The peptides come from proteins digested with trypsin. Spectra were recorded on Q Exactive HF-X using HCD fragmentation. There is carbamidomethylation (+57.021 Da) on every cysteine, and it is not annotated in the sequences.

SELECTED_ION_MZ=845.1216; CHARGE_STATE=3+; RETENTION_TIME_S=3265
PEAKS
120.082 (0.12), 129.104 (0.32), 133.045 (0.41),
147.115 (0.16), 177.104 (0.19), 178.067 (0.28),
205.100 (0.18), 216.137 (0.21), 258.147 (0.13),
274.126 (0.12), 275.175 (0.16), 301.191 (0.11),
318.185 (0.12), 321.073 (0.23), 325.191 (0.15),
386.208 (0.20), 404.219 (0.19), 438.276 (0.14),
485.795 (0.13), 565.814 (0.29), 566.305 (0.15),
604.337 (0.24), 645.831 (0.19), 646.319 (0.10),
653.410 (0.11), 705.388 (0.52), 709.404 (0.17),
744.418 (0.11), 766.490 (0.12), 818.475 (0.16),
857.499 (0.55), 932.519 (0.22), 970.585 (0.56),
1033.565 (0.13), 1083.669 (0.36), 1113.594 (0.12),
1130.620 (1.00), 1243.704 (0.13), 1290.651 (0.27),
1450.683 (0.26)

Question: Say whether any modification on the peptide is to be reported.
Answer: None.

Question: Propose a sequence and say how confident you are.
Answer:
1. GFLSKPNILICCPTNITSIEQK - 99%

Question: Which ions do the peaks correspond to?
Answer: Imm-F = 120.082, y1-H2O = 129.104, Imm-C(cam) = 133.045, y1 = 147.115, a2 = 177.104, b2 = 205.100, SK internal = 216.137, y2-NH3 = 258.147, IC internal = 274.126, y2 = 275.175, b3 = 318.185, CC internal = 321.073, PNI internal = 325.191, y3-H2O = 386.208, y3 = 404.219, PNIL internal = 438.276, b9 2+ = 485.795, y10 2+ = 565.814, y5 = 604.337, y11 2+ = 645.831, y6 = 705.388, b7 = 744.418, y7 = 818.475, b8 = 857.499, y8 = 932.519, b9 = 970.585, y9 = 1033.565, b10 = 1083.669, y10-NH3 = 1113.594, y10 = 1130.620, b11 = 1243.704, y11 = 1290.651, y12 = 1450.683

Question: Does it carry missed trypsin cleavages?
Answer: No missed cleavages.